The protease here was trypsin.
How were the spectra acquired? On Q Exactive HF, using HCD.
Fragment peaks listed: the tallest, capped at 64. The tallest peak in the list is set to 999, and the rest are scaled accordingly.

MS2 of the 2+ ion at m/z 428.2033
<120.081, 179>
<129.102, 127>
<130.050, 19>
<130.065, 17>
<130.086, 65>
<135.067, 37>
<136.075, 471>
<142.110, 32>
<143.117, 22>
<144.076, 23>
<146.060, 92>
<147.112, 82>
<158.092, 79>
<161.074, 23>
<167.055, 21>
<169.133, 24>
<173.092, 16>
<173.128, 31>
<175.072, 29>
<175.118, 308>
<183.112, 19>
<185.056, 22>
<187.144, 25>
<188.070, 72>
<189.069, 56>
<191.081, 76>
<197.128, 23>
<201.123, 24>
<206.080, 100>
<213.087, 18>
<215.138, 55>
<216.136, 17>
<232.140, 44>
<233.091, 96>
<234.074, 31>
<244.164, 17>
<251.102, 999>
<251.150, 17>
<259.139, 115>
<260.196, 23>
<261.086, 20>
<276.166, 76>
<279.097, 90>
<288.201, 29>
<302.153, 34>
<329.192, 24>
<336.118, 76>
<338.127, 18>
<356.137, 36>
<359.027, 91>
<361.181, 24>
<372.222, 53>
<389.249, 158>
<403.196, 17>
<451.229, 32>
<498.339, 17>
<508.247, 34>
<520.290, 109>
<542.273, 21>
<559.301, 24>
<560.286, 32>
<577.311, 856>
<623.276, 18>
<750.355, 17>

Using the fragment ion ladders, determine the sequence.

A neutral mass of 854.392 Da follows from the precursor at m/z 428.2033 with charge 2+.

y ions in order from the C-terminus, measured from water plus a proton (19.018):
y1 175.118: +156.100 = R
y2 276.166: +101.048 = T
y3 389.249: +113.083 = L/I
y4 520.290: +131.041 = M
y5 577.311: +57.021 = G
Spacing between the final y ion and MH+: 278.09 = a gap that fits D + Y, or M + M(+15.99) (order open)

b series | from N-terminus | start H+ (1.007):
b2 279.097: +278.090 = a gap that fits D + Y, or F + M, or M + M(+15.99) (order open)
b3 336.118: +57.021 = G

From these steps alone: <gap 278.090>GMLTR. Mass does not tell L from I, so L stands for either.

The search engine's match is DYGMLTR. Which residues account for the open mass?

DY weighs 278.090, for the gap of 278.090.
Whole peptide: calculated 854.396 Da, measured 854.392.

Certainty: 0.99
Interpreted peaks:
175.118: y1
276.166: y2
389.249: y3
520.290: y4
577.311: y5
279.097: b2
336.118: b3
158.092: y1-17
259.139: y2-17
372.222: y3-17
559.301: y5-18
560.286: y5-17
261.086: b2-18
251.102: a2
161.074: int GM-28
187.144: int LT-28
189.069: int GM
197.128: int LT-18
215.138: int LT
302.153: int GML
136.075: imm(Y)